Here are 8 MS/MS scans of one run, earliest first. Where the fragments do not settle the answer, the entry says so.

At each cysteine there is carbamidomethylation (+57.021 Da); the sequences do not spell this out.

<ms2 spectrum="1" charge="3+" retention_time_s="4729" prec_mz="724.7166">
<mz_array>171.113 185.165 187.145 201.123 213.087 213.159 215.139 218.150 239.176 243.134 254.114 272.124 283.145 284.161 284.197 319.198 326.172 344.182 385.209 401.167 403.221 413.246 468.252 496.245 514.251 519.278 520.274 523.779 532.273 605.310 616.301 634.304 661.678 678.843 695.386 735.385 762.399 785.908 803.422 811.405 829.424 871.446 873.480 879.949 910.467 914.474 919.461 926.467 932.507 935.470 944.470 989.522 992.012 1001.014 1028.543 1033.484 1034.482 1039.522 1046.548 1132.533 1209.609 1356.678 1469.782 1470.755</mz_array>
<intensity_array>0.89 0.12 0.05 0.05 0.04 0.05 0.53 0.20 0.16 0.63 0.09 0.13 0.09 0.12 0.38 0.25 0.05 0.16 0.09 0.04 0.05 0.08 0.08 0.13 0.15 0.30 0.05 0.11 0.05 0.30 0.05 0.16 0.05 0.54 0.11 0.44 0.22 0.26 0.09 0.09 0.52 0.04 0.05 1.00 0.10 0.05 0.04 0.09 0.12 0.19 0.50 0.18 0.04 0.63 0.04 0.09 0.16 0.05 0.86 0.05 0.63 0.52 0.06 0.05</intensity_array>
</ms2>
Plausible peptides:
1. AVLETSTLFYGGGIKDAETAK picked at isotope +1 (99%)
Mods: none; Matched intensity: 81%; Cleavages seen: 16 of 20; Residues whose order the peaks leave open: A1-V2, G13-I14, A17-E18, A20-K21
Fragment matches: b2 171.113; internal-VL-CO 185.165; internal-TL-CO 187.145; y2-NH3 201.123; internal-VL 213.159; internal-TL 215.139; y2 218.150; internal-LE 243.134; b3 284.197; y3 319.198; internal-LET-H2O 326.172; internal-LET 344.182; internal-TSTL 403.221; y5 519.278; y11 2+ 523.779; y12 2+ 605.310; y6 634.304; y13 2+ 678.843; y14 2+ 735.385; y7 762.399; y15 2+ 785.908; y16 2+ 829.424; y17 2+ 879.949; y9 932.507; y18-H2O 2+ 935.470; y18 2+ 944.470; y10 989.522; y19-H2O 2+ 992.012; y19 2+ 1001.014; y11-H2O 1028.543; y11 1046.548; y12 1209.609; y13 1356.678

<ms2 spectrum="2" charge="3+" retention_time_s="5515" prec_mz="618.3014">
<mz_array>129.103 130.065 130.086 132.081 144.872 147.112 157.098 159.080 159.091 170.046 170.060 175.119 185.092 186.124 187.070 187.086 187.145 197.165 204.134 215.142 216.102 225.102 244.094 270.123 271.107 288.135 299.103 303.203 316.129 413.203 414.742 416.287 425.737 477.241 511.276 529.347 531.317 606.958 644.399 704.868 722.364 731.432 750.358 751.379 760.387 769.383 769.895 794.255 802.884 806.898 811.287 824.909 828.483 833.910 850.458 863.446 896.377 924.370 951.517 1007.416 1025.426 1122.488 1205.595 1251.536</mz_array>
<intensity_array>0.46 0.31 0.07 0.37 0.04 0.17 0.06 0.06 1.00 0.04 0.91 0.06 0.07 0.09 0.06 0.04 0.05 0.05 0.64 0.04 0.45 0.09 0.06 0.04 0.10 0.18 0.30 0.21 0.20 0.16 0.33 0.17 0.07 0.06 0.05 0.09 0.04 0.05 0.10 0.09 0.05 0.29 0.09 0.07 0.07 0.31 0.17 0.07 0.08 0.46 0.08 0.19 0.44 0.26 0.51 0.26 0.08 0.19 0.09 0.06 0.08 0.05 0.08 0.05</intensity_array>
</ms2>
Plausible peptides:
1. WEEGGETLTPSLDLVGK plus a sodium ion in place of a proton (+21.982 Da), site not determined (90%)
Fragment matches: y1-H2O 129.103; y1-NH3 130.086; y1 147.112; internal-VG 157.098; imm. W 159.091; internal-PS 185.092; y2-H2O 186.124; internal-EG 187.070; y2 204.134; internal-EGG 244.094; a2 288.135; y3 303.203; b2 316.129; internal-PSLD 413.203; y8 2+ 414.742; y4 416.287; y5 531.317; y6 644.399; y14 2+ 704.868; y7 731.432; y15-H2O 2+ 760.387; y15 2+ 769.383; b7 811.287; y16-H2O 2+ 824.909; y8 828.483; y16 2+ 833.910; a8 896.377; b8 924.370; b9-H2O 1007.416; b9 1025.426

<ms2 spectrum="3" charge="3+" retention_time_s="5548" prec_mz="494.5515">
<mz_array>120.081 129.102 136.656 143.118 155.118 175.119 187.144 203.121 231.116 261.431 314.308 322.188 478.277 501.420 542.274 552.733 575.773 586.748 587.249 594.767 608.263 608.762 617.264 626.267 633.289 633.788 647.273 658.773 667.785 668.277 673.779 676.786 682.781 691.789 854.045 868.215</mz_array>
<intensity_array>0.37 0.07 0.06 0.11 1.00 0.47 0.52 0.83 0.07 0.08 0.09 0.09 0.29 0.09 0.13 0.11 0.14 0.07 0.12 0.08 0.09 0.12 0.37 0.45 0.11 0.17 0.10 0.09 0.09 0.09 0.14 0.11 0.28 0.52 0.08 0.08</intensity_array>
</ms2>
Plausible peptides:
1. VMFDGSSIEGFVR plus a calcium ion in place of two protons (+37.947 Da), site not determined (40%)
Fragment matches: imm. F 120.081; y1 175.119; a2 203.121; b2 231.116; y4 478.277; y10 2+ 552.733; y11-H2O 2+ 617.264; y11 2+ 626.267; y12-H2O 2+ 682.781; y12 2+ 691.789

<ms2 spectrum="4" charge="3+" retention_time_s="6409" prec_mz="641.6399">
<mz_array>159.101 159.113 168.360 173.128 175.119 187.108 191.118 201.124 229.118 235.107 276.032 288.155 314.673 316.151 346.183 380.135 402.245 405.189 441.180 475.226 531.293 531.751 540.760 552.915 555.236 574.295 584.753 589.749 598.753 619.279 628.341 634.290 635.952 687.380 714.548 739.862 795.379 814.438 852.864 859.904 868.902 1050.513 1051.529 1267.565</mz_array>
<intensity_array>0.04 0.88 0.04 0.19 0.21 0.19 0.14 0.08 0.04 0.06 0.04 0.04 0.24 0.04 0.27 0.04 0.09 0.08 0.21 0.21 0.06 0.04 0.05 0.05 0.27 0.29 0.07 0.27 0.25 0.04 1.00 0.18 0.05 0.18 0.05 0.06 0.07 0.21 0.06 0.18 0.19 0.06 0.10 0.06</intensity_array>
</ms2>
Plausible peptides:
1. SVEELVADLDSVPENIR with a calcium ion in place of two protons (+37.947 Da); the site is not settled (90%)
Fragment matches: a2 159.113; y1 175.119; b2 187.108; internal-VE-CO 201.124; internal-VE 229.118; a3 288.155; y5 2+ 314.673; b3 316.151; y3 402.245; y4 531.293; y9-H2O 2+ 531.751; y9 2+ 540.760; y10-NH3 2+ 589.749; y5 628.341; y13 2+ 739.862; y14-H2O 2+ 795.379; y7 814.438; y15-H2O 2+ 859.904; y15 2+ 868.902

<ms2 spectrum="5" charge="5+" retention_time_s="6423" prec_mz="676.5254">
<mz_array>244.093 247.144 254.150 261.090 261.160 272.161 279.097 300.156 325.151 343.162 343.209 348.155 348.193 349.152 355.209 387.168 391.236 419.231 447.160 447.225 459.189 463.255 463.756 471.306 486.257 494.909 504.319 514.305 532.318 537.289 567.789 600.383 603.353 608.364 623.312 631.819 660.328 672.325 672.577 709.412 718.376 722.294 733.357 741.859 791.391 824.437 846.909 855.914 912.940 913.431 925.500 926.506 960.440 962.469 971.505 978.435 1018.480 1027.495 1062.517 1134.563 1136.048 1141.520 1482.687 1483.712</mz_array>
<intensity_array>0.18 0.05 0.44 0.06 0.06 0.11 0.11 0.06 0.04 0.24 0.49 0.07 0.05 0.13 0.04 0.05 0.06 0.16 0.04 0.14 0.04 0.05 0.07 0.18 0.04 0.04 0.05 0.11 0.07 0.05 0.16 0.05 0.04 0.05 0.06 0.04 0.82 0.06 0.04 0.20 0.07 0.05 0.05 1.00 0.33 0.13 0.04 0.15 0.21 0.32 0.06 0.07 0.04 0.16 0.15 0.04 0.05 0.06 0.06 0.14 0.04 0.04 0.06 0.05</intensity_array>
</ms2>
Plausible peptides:
1. ATVFIADMEQFAEVNEVYGQYFDTHKPAR picked at isotope +2 (99%)
Mods: none; Matched intensity: 84%; Cleavages seen: 21 of 28; Residues whose order the peaks leave open: A1-V3, M8-Q10, A12-E13, P27-R29
Fragment matches: internal-NE 244.093; internal-VF 247.144; b3-H2O 254.150; internal-ME 261.090; internal-FI 261.160; b3 272.161; internal-IAD 300.156; internal-EVN-H2O 325.151; internal-EVN 343.162; y3 343.209; internal-FAE 348.155; internal-TVF 348.193; internal-YGQ 349.152; y6 2+ 355.209; a4 391.236; b4 419.231; internal-FIAD 447.225; y4 471.306; y8 2+ 486.257; y12 3+ 494.909; a5 504.319; b5-H2O 514.305; b5 532.318; y9 2+ 567.789; b6 603.353; y5 608.364; y10-NH3 2+ 623.312; y10 2+ 631.819; y11 2+ 660.328; y6 709.412; b7 718.376; y12 2+ 741.859; y13 2+ 791.391; y7 824.437; y14-H2O 2+ 846.909; y14 2+ 855.914; y15 2+ 912.940; b9-H2O 960.440; y16 2+ 962.469; y8 971.505; y17-NH3 2+ 1018.480; y18 2+ 1062.517; y9 1134.563; y19 2+ 1136.048

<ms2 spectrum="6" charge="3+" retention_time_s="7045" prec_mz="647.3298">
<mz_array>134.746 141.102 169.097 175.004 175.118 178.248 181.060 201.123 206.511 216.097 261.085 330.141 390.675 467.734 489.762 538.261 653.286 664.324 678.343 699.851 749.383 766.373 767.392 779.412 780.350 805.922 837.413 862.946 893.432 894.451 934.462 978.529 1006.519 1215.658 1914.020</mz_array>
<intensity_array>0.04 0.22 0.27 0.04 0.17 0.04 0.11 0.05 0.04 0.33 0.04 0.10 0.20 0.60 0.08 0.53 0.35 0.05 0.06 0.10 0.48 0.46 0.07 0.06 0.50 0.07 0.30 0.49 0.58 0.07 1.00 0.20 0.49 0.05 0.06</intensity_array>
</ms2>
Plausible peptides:
1. SQNIVTDLLPALDSFER with a sodium ion in place of a proton (+21.982 Da); the site is not settled (90%)
Fragment matches: internal-PA-CO 141.102; internal-PA 169.097; y1 175.118; internal-VT 201.123; b2 216.097; b3 330.141; y8 2+ 467.734; y4 538.261; y5 653.286; y12 2+ 699.851; y13 2+ 749.383; y6 766.373; b7 780.350; y14 2+ 805.922; y7 837.413; y15 2+ 862.946; b8 893.432; y8 934.462; a9 978.529; b9 1006.519

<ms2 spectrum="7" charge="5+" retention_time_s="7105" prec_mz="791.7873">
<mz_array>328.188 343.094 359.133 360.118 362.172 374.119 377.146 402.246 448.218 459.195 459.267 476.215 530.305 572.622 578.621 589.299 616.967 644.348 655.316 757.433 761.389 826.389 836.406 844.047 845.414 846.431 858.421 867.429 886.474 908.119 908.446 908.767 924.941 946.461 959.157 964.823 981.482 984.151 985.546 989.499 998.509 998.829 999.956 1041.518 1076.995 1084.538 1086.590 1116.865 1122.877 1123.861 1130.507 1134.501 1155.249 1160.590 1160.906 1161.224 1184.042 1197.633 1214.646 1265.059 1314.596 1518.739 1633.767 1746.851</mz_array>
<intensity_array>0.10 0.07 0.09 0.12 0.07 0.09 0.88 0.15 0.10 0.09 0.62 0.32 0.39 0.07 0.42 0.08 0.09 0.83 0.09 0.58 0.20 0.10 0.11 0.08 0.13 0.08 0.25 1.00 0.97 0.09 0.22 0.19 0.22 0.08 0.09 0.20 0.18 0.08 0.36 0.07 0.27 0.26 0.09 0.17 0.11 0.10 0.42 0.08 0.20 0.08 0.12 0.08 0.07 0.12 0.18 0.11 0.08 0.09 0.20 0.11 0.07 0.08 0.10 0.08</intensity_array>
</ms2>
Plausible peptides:
1. NFDVLDEETGLADRGTFIIDPDGVIQTVEINAGGIGR, carrying a potassium ion in place of a proton (+37.956 Da) at an undetermined site (90%)
Fragment matches: internal-DVL 328.188; b3-H2O 359.133; b3-NH3 360.118; internal-FDV 362.172; internal-DEE 374.119; b3 377.146; y4 402.246; a4 448.218; y5 459.267; b4 476.215; y6 530.305; b5 589.299; y7 644.348; y8 757.433; y17-H2O 2+ 858.421; y17 2+ 867.429; y9 886.474; y26 3+ 908.119; y26 3+ isotope 908.446; y18 2+ 924.941; y28 3+ 964.823; y19 2+ 981.482; y10 985.546; y29 3+ 998.509; y30 3+ 1041.518; y31 3+ 1084.538; y11 1086.590; y32 3+ 1122.877; y12-NH3 1197.633; y12 1214.646; b23 2+ 1265.059; b24 2+ 1314.596

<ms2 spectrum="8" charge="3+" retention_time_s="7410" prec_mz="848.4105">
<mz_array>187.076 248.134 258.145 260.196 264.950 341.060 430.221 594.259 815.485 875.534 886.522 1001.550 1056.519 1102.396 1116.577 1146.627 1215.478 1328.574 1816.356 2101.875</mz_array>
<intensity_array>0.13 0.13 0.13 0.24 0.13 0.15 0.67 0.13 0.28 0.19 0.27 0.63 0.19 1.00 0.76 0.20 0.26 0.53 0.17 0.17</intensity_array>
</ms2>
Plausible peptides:
1. ADVEQCVYDILVDDADVIDIIK + a sodium ion in place of a proton (+21.982 Da) (site open) (40%)
Fragment matches: y2 260.196; y7 815.485; y8 886.522; y9 1001.550; b9 1102.396; y10 1116.577; b10 1215.478; b11 1328.574

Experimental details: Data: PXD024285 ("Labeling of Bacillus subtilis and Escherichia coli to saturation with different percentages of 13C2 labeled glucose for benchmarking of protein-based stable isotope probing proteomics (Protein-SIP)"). Organisms in this study: Escherichia coli and Bacillus subtilis subsp. subtilis 6051-HGW. Experimental condition: strain: ATCC 6051; material: cells; medium: Bacillus minimal medium with glucose; treatment: glucose-2-13C labeling; dose: 0% 13C2 glucose (natural abundance). For digestion, trypsin was used. Fragment spectra were generated by HCD and measured on Q Exactive Plus.